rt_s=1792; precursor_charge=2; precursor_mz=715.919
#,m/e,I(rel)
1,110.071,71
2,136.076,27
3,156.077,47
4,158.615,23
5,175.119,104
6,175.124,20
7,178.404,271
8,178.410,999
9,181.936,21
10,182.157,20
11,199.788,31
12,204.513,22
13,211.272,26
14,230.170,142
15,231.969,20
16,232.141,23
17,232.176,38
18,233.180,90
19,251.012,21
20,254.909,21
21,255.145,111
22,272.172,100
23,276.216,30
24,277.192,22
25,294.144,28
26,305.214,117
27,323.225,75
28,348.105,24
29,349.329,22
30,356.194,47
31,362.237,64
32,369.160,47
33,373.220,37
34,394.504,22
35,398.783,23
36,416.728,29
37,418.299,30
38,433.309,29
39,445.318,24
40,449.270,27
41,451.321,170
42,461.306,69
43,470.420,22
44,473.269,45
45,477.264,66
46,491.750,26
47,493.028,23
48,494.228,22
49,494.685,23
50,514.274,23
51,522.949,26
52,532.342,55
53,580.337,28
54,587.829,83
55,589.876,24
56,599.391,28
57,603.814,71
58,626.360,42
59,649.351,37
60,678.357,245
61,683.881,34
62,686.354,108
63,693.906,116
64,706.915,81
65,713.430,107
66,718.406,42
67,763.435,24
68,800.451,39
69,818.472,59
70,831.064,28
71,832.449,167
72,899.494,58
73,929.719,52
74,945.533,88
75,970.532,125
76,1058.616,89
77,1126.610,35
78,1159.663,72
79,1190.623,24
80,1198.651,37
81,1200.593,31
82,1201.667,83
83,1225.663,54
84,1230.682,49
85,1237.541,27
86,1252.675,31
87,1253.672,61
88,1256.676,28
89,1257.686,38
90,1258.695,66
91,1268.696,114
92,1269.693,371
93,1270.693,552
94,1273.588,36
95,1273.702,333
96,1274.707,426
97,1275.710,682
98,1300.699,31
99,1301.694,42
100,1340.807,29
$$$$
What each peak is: 175.119 is y1+, 255.145 is y2-NH3+, 272.172 is y2+, 305.214 is intact tag, 356.194 is y3-NH3+, 362.237 is b1+, 373.220 is y3+, 433.309 is a2+, 461.306 is b2+, 532.342 is b3+, 599.391 is y5+, 706.915 is precursor-H2O++, 713.430 is y6+, 718.406 is b5+, 832.449 is b6+, 899.494 is y8+, 945.533 is b7+, 970.532 is y9+, 1058.616 is b8+, 1159.663 is b9+
Candidates, best first:
1. (tmtpro)-GVAGENLLTPR (prob. 99%)
PTMs: a TMTpro tag on the N-terminus
Matched intensity: 19%
Bond coverage: 9 of 10
Protein match: Phospholipase ABHD3 (ABHD3, Q8WU67)
Protein's organism: Homo sapiens
Neutral mass: 1429.823 Da
Residues the ladder does not order: G4-E5

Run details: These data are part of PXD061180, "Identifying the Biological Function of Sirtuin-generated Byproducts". The sample was taken from Homo sapiens. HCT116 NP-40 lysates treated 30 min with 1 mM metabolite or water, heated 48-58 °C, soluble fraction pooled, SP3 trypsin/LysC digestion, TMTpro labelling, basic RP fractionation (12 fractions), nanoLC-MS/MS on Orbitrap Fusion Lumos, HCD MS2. Experimental condition: strain: HCT116; material: cell lysate; extract: soluble fraction after 48-58 °C heat gradient; multiplexed treatments: water control, O-acetyl-ADP-ribose, ADP-ribose, nicotinamide, NAD, AMP (1 mM each). The digest was prepared with trypsin. Data were collected with HCD fragmentation on Orbitrap Fusion Lumos.